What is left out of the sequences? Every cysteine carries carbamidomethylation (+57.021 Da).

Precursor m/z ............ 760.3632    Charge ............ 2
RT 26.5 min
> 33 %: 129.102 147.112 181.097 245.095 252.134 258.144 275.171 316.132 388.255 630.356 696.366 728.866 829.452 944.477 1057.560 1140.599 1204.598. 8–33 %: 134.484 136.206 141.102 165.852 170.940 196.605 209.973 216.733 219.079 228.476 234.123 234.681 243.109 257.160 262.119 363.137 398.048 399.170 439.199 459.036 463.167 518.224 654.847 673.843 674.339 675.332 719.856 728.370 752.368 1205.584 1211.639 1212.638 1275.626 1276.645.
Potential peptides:
1. M[Oxidation]PAM[Oxidation]LDAQNQLQK, probability 99%
Modifications: oxidation on M1 and oxidation on M4
Molecular formula: C62H106N18O22S2
Precursor mass error: -3.4 ppm
Intensity explained: 67%
Backbone bonds with an ion: 9 of 12
Source protein: Outer membrane chaperone Skp (OmpH) (Fjoh_1688, A5FJA1)
Peaks accounted for: 129.102: y1-H2O; 147.112: y1; 181.097: b2-CH4SO; 219.079: internal-AM[Oxidation]; 243.109: internal-QN; 245.095: b2; 252.134: b3-CH4SO; 257.160: y2-H2O; 258.144: y2-NH3; 275.171: y2; 316.132: b3; 388.255: y3; 399.170: b4-CH4SO; 463.167: b4; 630.356: y5; 728.370: p-CH4SO^2; 728.866: p-CH4SO^2 13C; 829.452: y7; 944.477: y8; 1057.560: y9; 1140.599: y10-CH4SO; 1204.598: y10; 1211.639: y11-CH4SO; 1212.638: y11-CH4SO 13C; 1275.626: y11

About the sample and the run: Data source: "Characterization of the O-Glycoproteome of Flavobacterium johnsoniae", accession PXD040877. Taxonomy: Flavobacterium johnsoniae UW101. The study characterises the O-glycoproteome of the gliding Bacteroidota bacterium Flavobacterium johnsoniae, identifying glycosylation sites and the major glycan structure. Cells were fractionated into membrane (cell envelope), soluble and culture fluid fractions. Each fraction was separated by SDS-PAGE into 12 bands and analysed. The sample: strain: UW101; extract: SDS-PAGE gel bands, trypsin digest. Digested with trypsin. Instrument | Orbitrap Fusion Lumos.